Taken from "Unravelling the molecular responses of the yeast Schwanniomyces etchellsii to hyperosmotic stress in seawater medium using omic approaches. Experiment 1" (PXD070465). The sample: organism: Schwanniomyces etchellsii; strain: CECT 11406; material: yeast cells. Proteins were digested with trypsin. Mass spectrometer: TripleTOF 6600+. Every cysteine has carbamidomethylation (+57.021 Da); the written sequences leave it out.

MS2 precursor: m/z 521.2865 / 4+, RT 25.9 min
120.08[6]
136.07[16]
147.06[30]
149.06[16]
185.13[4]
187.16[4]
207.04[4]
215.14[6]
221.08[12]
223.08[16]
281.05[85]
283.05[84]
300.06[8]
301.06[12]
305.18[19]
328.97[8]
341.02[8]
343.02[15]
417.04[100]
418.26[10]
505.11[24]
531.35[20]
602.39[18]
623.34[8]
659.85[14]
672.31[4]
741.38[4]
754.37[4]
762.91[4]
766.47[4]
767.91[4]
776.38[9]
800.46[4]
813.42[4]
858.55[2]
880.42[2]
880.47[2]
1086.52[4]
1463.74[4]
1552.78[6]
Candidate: TLDRGEKLFEQYAIIASK 90%
Modifications: none | Error: +0.6 ppm | Cleavages seen: 5 of 17 | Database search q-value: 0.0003 | Measured neutral mass: 2081.117 Da | Order not fixed by the main ion series: T1-L2, D3-Y12, A16-K18
Peak annotations:
immonium F 120.08
immonium Y 136.07
b2 215.14
y3 305.18
y4 418.26
y5 531.35
y6 602.39
y16^3 623.34
b13^2 776.38
b15-18^2 880.47
b12-17 1463.74